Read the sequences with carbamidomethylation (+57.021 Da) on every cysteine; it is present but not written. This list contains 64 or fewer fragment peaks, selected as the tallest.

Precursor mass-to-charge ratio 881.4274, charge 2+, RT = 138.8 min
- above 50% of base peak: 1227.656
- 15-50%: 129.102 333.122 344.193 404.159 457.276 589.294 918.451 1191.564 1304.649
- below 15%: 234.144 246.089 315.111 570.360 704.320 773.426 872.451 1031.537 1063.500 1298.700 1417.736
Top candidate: MNSMAPVITIDGPSGSGK
Probability correct: 90%
PTMs: none
Formula: C73H124N20O26S2
Theoretical neutral mass: 1760.8437 Da
Precursor error: -2.0 ppm
Intensity explained: 64%
Bonds covered: 8 of 17
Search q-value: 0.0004
Measured neutral mass: 1760.840 Da
Fragment assignments:
* 129.102 = y1-H2O
* 246.089 = b2
* 315.111 = b3-H2O
* 333.122 = b3
* 404.159 = int. NSMA
* 589.294 = y7
* 704.320 = y8
* 918.451 = y10
* 1031.537 = y11
* 1227.656 = y13
* 1298.700 = y14
Looks chimeric with: TNKIIQQLEAEQMSK (2+, m/z 880.96): y2 234.144, b3 344.193, b4 457.276, b5 570.360, y9 1063.500, y10 1191.564, y11 1304.649, y12 1417.736

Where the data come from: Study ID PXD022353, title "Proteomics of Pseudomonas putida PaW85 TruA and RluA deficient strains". The sample comes from Pseudomonas putida KT2440. Sample conditions: strain: PaW85 (KT2440 isogenic); material: whole cells; genotype: wild type; medium: M9 glucose + casamino acids; time: mid-log phase. The digest was prepared with trypsin. The mass spectrometer was LTQ Orbitrap XL.